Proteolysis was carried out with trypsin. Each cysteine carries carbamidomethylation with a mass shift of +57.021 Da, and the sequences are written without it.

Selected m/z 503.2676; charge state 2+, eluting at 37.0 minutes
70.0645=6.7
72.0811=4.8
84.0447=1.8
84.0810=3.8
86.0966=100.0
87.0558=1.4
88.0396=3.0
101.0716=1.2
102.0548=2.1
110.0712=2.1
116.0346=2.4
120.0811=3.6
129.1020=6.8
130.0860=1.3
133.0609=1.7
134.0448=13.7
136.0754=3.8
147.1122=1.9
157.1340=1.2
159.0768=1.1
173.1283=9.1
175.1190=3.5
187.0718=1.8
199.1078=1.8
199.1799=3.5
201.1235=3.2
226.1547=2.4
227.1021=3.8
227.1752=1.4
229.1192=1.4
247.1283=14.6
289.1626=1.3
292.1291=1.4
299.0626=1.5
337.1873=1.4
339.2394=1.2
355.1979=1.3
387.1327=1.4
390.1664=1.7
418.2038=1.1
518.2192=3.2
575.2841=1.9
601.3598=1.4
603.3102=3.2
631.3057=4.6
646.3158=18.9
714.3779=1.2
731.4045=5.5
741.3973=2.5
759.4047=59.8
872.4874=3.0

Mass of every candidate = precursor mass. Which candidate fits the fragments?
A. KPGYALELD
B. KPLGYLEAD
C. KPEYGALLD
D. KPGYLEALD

KPEYGALLD, choice C. Match counts for b and y ions: 5 for A, 4 for B, 8 for C and 5 for D.

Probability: 0.99
Assignments:
m/z 86.0966: imm. L/I
m/z 759.4047: b_7
m/z 646.3158: b_6
m/z 247.1283: y_2
m/z 134.0448: y_1
m/z 70.0645: imm. P
m/z 731.4045: a_7
m/z 631.3057: int(PEYGAL)
m/z 227.1021: int(PE)
m/z 136.0754: imm. Y
m/z 84.0810: imm. K-NH3
m/z 199.1799: int(LL-CO)
m/z 872.4874: b_8
m/z 88.0396: imm. D
m/z 741.3973: b_7-H2O
m/z 116.0346: y_1-H2O
m/z 226.1547: b_2
m/z 102.0548: imm. E
m/z 575.2841: b_5
m/z 84.0447: imm. E-H2O
m/z 199.1078: int(PE-CO)
m/z 390.1664: int(PEY)
m/z 229.1192: y_2-H2O
m/z 227.1752: int(LL)
m/z 292.1291: int(YGA)
m/z 337.1873: b_3-H2O
m/z 355.1979: b_3